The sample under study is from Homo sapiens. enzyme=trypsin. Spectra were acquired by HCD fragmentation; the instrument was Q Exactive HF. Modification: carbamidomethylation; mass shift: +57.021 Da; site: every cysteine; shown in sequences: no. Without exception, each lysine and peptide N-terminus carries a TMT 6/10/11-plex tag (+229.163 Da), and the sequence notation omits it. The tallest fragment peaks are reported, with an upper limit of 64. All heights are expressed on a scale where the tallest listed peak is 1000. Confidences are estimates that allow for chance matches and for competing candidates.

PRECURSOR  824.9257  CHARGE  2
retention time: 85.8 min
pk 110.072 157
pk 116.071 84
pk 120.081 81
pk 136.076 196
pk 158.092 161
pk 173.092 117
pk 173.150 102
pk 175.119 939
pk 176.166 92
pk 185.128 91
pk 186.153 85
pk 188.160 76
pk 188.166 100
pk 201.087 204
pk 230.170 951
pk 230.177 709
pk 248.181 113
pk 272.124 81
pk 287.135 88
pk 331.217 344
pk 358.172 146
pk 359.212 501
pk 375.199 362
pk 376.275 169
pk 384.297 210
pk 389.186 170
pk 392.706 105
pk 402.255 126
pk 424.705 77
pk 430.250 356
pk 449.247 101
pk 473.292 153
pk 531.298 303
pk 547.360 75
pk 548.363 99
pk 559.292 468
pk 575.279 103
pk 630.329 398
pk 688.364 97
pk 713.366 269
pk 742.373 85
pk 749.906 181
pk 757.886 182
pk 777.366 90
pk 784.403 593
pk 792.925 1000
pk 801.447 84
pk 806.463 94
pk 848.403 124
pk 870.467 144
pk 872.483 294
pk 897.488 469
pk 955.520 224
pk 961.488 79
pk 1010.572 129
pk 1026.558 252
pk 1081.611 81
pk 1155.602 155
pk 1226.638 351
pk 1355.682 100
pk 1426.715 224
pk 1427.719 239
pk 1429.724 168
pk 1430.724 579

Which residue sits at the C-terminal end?
R (arginine).

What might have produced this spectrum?
EAEAM(ox)ALLAEAER (0.99)

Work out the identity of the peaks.
158.092 -> y1-NH3, 175.119 -> y1, 230.170 -> intact tag, 272.124 -> AEA internal, 287.135 -> y2-NH3, 331.217 -> a1, 358.172 -> y3-NH3, 359.212 -> b1, 375.199 -> y3, 402.255 -> a2, 430.250 -> b2, 531.298 -> a3, 559.292 -> b3, 575.279 -> y5, 630.329 -> b4, 688.364 -> y6, 713.366 -> b5-CH4SO, 777.366 -> b5, 784.403 -> b6-CH4SO, 792.925 -> precursor-CH4SO++, 801.447 -> y7, 848.403 -> b6, 872.483 -> y8, 897.488 -> b7-CH4SO, 955.520 -> y9-CH4SO, 961.488 -> b7, 1010.572 -> b8-CH4SO, 1026.558 -> y10-CH4SO, 1081.611 -> b9-CH4SO, 1155.602 -> y11-CH4SO, 1226.638 -> y12-CH4SO

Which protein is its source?
Alpha-soluble NSF attachment protein (NAPA, P54920), residues 7 to 19.

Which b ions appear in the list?
b1, b2, b3, b4, b5, b6 and b7.

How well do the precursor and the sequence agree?
Since the calculated m/z is 824.9243, the error works out to +1.7 ppm.

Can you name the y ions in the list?
y1, y3, y5, y6, y7 and y8.